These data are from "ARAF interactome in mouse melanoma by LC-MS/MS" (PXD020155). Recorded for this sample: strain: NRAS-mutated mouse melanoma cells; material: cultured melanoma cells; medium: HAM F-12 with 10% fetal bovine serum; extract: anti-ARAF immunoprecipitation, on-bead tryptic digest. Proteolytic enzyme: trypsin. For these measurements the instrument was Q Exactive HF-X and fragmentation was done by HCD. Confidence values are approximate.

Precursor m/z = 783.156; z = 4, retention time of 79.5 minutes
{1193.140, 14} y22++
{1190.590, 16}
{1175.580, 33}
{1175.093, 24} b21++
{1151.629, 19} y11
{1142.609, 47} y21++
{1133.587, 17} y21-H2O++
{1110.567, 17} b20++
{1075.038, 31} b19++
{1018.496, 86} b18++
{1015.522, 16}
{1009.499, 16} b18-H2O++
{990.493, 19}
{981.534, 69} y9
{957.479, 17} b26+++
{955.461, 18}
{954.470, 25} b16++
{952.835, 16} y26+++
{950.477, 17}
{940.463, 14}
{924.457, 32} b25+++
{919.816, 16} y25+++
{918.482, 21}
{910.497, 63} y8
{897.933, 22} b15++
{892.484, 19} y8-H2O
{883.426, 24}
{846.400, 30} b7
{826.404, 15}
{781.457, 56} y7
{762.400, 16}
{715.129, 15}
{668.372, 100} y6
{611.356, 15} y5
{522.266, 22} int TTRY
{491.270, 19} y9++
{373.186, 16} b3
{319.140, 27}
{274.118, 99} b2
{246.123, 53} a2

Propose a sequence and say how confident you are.
SWVDEKTPWTTRYGSIAGLAELGHDVIK
Estimated confidence: 99%